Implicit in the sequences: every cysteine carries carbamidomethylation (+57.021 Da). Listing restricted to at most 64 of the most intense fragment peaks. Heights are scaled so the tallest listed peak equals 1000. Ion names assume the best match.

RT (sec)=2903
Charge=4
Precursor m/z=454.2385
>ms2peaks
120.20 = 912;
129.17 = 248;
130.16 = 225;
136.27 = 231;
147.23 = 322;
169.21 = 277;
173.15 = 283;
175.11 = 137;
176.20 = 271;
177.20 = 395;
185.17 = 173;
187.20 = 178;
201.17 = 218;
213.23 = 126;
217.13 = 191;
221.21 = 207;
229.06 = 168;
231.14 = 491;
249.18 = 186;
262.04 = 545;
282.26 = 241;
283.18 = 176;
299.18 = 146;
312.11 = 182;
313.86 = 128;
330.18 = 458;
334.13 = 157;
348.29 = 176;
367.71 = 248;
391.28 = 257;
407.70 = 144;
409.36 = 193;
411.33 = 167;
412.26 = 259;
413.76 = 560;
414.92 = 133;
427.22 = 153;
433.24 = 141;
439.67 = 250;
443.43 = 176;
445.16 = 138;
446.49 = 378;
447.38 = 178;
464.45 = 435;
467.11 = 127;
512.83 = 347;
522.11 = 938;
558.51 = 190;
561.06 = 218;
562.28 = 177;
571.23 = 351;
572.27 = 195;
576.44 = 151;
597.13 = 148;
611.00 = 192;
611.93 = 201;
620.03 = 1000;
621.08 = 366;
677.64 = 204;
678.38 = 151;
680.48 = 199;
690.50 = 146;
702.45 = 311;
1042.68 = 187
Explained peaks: y1 (147.23) | y2 (262.04) | y4 (446.49) | y8^2+ (464.45) | y9 (1042.68) | y9^2+ (522.11) | y10^2+ (571.23) | y11^2+ (620.03) | y12^2+ (677.64) | b2 (249.18) | b3 (348.29) | b5 (576.44) | y1-H2O (129.17) | b3-H2O (330.18) | b4-H2O (443.43) | a2 (221.21) | b2-H2O or b4^2+ (231.14) | y11^3+ or y7^2+ (413.76) | imm. F (120.20)
Peptide candidates:
1. FTVIDPVDTHKDLADK 99%
Formula: C81H128N20O27
Monoisotopic mass: 1812.9258 Da
Precursor error: -0.5 ppm
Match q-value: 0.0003
Neutral mass: 1812.925 Da

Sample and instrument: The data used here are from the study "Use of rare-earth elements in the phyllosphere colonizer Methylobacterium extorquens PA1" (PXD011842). Biological source: Methylorubrum extorquens PA1. The protease here was trypsin. Instrument used: Orbitrap Fusion. Fragmentation used: HCD. Fragment tolerance: 0.5 m/z.